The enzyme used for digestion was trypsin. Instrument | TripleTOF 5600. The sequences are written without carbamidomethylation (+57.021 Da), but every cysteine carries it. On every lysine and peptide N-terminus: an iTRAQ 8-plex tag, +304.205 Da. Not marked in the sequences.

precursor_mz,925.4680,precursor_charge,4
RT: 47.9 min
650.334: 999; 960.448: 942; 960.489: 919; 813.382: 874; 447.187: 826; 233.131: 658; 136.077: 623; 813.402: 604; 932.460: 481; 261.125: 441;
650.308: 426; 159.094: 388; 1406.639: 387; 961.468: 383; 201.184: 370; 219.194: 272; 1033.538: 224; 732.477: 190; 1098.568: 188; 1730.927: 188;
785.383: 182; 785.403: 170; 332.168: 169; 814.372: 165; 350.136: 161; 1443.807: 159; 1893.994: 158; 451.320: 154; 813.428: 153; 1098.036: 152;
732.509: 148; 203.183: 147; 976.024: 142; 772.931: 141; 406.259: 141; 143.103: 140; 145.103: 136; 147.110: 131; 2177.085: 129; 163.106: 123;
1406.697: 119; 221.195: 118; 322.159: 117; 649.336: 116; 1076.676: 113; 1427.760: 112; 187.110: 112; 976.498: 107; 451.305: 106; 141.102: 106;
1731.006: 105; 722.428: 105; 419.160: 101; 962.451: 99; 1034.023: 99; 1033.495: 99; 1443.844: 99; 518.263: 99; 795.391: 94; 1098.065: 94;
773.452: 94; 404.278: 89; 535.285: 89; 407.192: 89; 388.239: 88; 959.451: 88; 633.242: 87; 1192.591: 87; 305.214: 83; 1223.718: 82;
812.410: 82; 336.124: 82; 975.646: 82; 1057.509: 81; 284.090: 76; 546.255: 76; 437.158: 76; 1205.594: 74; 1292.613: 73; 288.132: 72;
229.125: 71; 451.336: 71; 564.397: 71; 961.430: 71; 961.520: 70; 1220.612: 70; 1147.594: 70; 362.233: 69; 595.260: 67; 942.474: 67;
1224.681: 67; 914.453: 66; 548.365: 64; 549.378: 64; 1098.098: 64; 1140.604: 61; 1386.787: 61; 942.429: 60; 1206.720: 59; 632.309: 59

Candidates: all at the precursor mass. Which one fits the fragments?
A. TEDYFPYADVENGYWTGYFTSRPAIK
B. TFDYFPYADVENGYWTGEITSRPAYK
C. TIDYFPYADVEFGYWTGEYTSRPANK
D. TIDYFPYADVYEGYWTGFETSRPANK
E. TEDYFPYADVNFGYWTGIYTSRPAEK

Pick A, TEDYFPYADVENGYWTGYFTSRPAIK.

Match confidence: confident, 99%
Peak assignments:
451.320: y1
564.397: y2
1076.676: y7
1223.718: y8
1386.787: y9
1443.844: y10
722.428: y10 2+
772.931: y11 2+
1730.927: y12
1893.994: y13
976.024: y14 2+
406.259: b1
650.334: b3
813.402: b4
960.448: b5
1057.509: b6
1406.639: b9
1206.720: y8-NH3
2177.085: y16-NH3
632.309: b3-H2O
795.391: b4-H2O
932.460: a5
350.136: int(YAD)
447.187: int(PYAD)
546.255: int(PYADV)
136.077: immonium Y
159.094: immonium W
305.214: cleaved tag